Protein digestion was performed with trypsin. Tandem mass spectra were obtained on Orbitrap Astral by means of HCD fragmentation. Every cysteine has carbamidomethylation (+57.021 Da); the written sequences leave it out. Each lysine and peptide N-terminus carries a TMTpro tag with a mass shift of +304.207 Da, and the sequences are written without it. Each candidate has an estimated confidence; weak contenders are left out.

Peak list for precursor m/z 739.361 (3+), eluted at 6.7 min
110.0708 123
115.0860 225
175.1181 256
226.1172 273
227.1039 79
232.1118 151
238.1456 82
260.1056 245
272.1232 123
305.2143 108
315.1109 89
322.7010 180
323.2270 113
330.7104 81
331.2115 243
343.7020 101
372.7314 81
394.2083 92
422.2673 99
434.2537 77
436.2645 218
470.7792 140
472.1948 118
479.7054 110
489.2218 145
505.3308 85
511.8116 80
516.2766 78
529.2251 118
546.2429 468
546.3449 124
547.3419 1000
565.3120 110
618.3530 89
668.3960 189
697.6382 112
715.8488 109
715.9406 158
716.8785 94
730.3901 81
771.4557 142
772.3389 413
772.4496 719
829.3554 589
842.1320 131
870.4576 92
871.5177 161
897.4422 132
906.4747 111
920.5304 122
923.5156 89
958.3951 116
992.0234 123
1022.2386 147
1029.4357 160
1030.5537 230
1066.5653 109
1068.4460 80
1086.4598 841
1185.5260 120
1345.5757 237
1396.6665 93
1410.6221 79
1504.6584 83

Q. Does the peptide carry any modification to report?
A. No, none.

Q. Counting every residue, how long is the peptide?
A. The peptide has 18 residues.

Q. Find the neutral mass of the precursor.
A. 2215.061 Da [(m/z − 1.00728) × 3].

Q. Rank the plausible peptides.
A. ELPQVCVGAEGPEGPGCR
Confidence in the match: firm, 99%

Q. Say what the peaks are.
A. 175.1181 y1, 226.1172 internal PQ, 227.1039 internal PE, 232.1118 internal VC-CO, 260.1056 internal VC, 305.2143 tag ion, 315.1109 internal PGC, 434.2537 b1, 472.1948 y4-NH3, 479.7054 y9++, 489.2218 y4, 546.2429 y5, 547.3419 b2, 772.3389 y7, 772.4496 b4, 829.3554 y8, 871.5177 b5, 958.3951 y9, 1029.4357 y10, 1068.4460 y11-H2O, 1086.4598 y11, 1185.5260 y12

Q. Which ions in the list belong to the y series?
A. y1, y4, y5, y7, y8, y9, y10, y11 and y12.

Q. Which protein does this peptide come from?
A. Mitogen-activated protein kinase kinase kinase kinase 2 (MAP4K2, Q12851), residues 660 to 677.

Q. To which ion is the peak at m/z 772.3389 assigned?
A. m/z 772.3389 is due to y7, that is, the last 7 residues (PEGPGCR), charge 1+.